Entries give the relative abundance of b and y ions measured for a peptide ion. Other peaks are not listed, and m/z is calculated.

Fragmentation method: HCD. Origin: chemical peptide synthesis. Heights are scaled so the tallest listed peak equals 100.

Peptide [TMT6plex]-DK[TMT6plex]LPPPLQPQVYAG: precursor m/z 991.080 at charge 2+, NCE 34
147.076 1 y2
310.140 3 y3
345.197 11 b1
409.208 2 y4
610.394 37 b7++
634.320 12 y6
674.424 100 b8++
702.455 34 b2
722.950 4 b9++
786.979 17 b10++
815.539 79 b3
836.514 4 b11++
912.592 14 b4
1009.645 1 b5
1069.568 2 y10
1166.620 3 y11
1219.781 11 b7
1347.840 23 b8

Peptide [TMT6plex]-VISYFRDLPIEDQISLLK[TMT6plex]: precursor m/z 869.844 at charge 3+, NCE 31
329.239 20 b1
376.276 31 y1
442.323 9 b2
489.360 25 y2
498.297 3 b6++
529.355 4 b3
555.811 42 b7++
602.444 15 y3
612.353 11 b8++
660.879 3 b9++
689.476 57 y4
692.418 4 b4
692.916 4 y10++
717.421 9 b10++
781.943 28 b11++
802.560 17 y5
839.456 100 b12++
903.485 47 b13++
930.619 43 y6
958.556 4 y14++
960.027 40 b14++
1003.543 20 b15++
1040.088 6 y15++
1045.646 14 y7
1060.085 15 b16++
1083.604 16 y16++
1110.615 4 b7
1116.628 15 b17++
1140.146 35 y17++
1174.688 8 y8
1223.699 6 b8
1384.825 11 y10
1433.835 3 b10
1497.909 14 y11
1562.878 2 b11
1612.936 2 y12
1677.905 3 b12

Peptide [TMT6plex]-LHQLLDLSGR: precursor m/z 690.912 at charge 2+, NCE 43
175.119 61 y1
232.140 8 y2
319.172 12 y3
343.254 47 b1
432.257 100 y4
475.287 23 b6++
480.313 43 b2
547.283 14 y5
608.372 36 b3
660.367 13 y6
721.456 12 b4
773.452 20 y7
901.510 13 y8
949.567 21 b6
1038.569 18 y9